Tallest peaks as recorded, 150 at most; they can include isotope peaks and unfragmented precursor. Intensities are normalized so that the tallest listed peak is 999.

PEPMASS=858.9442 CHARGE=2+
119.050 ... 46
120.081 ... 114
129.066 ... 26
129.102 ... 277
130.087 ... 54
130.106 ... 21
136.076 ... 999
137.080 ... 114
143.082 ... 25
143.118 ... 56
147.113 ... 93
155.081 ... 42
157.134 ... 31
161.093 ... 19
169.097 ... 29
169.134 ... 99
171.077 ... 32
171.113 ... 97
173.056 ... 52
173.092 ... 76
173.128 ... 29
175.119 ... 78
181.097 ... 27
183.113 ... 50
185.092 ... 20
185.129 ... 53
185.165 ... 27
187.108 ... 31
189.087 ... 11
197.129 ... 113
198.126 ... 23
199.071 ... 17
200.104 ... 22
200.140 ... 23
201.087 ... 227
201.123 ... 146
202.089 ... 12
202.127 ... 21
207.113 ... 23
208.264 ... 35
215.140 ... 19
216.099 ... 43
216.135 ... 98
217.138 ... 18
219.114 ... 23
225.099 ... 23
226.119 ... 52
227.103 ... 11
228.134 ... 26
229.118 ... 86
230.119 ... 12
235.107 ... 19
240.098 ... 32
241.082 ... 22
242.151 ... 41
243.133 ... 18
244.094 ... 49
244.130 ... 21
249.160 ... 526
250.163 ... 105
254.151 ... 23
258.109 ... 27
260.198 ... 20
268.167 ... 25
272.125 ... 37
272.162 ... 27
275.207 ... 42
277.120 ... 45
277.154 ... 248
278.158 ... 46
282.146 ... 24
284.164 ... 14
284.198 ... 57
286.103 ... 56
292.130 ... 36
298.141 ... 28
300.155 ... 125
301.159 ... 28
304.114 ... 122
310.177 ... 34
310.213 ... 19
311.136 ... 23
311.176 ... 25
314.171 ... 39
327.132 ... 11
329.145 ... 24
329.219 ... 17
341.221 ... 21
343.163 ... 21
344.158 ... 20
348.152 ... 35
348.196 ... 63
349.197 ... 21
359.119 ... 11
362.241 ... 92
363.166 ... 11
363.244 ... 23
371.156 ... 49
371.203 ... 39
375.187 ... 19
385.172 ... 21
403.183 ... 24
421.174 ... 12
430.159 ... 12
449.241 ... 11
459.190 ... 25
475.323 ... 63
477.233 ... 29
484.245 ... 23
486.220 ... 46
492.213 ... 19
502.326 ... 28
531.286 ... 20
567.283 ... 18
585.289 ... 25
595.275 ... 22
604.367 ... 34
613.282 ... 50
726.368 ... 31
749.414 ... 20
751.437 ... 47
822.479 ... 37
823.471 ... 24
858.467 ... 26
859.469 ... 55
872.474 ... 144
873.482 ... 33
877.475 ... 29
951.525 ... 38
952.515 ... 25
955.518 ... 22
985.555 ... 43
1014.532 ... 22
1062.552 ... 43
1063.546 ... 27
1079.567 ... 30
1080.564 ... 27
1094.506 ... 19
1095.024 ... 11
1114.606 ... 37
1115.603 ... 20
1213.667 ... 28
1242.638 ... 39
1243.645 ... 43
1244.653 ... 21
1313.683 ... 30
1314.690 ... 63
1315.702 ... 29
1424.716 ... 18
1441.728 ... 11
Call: TSDVTVELPSADLELK
How sure: 90%
Molecular formula: C74H125N17O29; Backbone bonds with an ion: 10 of 15; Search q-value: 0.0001; Neutral mass: 1715.874 Da; Order not fixed by the main ion series: T1-S2, P9-D12, L13-E14
Marked peaks: 129.102 -> y1-H2O, 130.087 -> y1-NH3, 130.106 -> y1-H2O+i, 147.113 -> y1, 161.093 -> a2, 171.077 -> b2-H2O, 189.087 -> b2, 260.198 -> y2, 286.103 -> b3-H2O, 304.114 -> b3, 375.187 -> a4, 385.172 -> b4-H2O, 403.183 -> b4, 486.220 -> b5-H2O, 502.326 -> y4, 585.289 -> b6-H2O, 872.474 -> y8, 873.482 -> y8+i, 985.555 -> y9, 1114.606 -> y10, 1115.603 -> y10+i, 1213.667 -> y11

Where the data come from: The sample originates from Felis catus. The sample: material: brain tissue; health: healthy. Enzymatic digestion was performed using trypsin. Acquired on Q Exactive HF with HCD.